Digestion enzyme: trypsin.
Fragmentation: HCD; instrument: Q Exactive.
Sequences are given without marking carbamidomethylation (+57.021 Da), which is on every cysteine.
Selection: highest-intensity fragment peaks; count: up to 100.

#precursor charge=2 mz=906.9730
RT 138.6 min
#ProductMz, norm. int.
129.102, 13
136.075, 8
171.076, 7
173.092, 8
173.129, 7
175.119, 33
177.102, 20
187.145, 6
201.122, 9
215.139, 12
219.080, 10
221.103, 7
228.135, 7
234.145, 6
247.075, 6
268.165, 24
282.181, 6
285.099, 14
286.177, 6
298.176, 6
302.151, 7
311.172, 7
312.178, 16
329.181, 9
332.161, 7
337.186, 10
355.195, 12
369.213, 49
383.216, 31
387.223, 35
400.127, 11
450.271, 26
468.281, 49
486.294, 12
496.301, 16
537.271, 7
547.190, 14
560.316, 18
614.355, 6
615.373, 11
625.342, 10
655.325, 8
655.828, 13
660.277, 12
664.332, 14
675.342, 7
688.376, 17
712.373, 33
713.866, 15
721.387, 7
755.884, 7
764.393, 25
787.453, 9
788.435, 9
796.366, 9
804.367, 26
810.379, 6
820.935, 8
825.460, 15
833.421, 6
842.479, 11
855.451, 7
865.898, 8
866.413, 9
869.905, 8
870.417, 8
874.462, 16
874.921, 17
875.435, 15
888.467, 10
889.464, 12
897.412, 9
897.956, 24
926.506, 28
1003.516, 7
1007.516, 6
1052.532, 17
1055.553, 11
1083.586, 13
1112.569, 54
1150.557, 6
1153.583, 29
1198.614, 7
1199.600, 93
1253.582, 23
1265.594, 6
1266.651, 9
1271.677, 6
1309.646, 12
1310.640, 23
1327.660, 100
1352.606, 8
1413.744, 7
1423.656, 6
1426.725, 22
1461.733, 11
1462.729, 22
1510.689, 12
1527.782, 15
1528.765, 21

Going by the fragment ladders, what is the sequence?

At charge 2+, a precursor m/z of 906.9730 gives a neutral mass of 1811.931 Da.

y-ion series, C-terminus onward, starting at 19.018 (water plus a proton):
y1 175.119: +156.101 = R
y2 312.178: +137.059 = H
y3 383.216: +71.038 = A
y4 496.301: +113.085 = L/I
y5 625.342: +129.041 = E
y6 712.373: +87.031 = S
y7 825.460: +113.087 = L/I
y8 926.506: +101.046 = T
y9 1055.553: +129.047 = E
y10 1112.569: +57.016 = G
y11 1199.600: +87.031 = S
y12 1327.660: +128.060 = Q
y13 1426.725: +99.065 = V
y14 1527.782: +101.057 = T
From: last y ion; to: whole peptide (MH+); difference: 285.16 = possibly E + R, or V + W (order not shown)

b fragments, read from the N-terminus, starting with one proton (1.007):
b2 173.092: +172.085 = possibly A + T (order not shown)
b3 286.177: +113.085 = L/I
b4 387.223: +101.046 = T
b5 486.294: +99.071 = V
b6 614.355: +128.061 = Q

Partial sequence: [gap 172.085]LTVQSGETLSELAHR. L stands for leucine or isoleucine, which have the same mass.

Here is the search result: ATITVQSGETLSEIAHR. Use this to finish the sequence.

172.085 Da is AT, whose residues add up to 172.085.
Peptide mass: 1811.938 Da (calculated).

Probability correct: 99%
Fragment annotation: 173.092 [b2+]; 173.129 [int TV-CO]; 175.119 [y1+]; 187.145 [int TI-CO]; 201.122 [int TV]; 215.139 [int TI]; 228.135 [int VQ]; 268.165 [b3-H2O+]; 286.177 [b3+]; 311.172 [int TVQ-H2O]; 312.178 [y2+]; 329.181 [int TVQ]; 369.213 [b4-H2O+]; 383.216 [y3+]; 387.223 [b4+]; 468.281 [b5-H2O+]; 486.294 [b5+]; 496.301 [y4+]; 614.355 [b6+]; 625.342 [y5+]; 655.325 [y12-H2O++]; 655.828 [y12-NH3++]; 664.332 [y12++]; 712.373 [y6+]; 713.866 [y13++]; 755.884 [y14-NH3++]; 764.393 [y14++]; 820.935 [y15++]; 825.460 [y7+]; 870.417 [b9-NH3+]; 926.506 [y8+]; 1055.553 [y9+]; 1112.569 [y10+]; 1199.600 [y11+]; 1309.646 [y12-H2O+]; 1310.640 [y12-NH3+]; 1327.660 [y12+]; 1426.725 [y13+]; 1527.782 [y14+]